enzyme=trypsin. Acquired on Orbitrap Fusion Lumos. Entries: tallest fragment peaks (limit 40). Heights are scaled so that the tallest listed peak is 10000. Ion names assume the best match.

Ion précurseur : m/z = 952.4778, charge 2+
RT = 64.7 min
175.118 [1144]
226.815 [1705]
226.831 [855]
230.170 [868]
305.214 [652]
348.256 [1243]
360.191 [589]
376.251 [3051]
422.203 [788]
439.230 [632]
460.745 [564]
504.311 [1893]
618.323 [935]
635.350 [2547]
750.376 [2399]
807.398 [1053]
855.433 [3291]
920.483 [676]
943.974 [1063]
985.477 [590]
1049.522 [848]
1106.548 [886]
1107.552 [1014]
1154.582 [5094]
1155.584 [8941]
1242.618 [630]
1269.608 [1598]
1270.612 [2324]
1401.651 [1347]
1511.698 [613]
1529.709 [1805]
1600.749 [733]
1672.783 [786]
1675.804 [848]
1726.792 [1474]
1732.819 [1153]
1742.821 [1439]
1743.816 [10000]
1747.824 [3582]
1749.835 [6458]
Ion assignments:
1154.582 → y10
855.433 → y7
376.251 → b1
635.350 → b3
750.376 → b4
1270.612 → b9 M+1
504.311 → b2
1269.608 → b9
348.256 → a1
175.118 → y1
943.974 → p-NH3++
807.398 → b5
1107.552 → b8 M+1
618.323 → b3-NH3
1106.548 → b8
1049.522 → b7
422.203 → y3-NH3
920.483 → b6
305.214 → whole tag
439.230 → y3
360.191 → int. YPV
Candidates, best first:
1. [TMTpro]-AQMDGLEGYPVYTR (99%)
PTMs: a TMTpro tag on the N-terminus; Molecular formula: C78[13C]7H131N19[15N]2O26S; Calculated monoisotopic mass: 1902.9470 Da; Precursor mass error: -3.1 ppm; Matched intensity: 43%; Bonds covered: 11 of 13; Measured neutral mass: 1902.941 Da; Residues whose order the peaks leave open: P10-V11, Y12-T13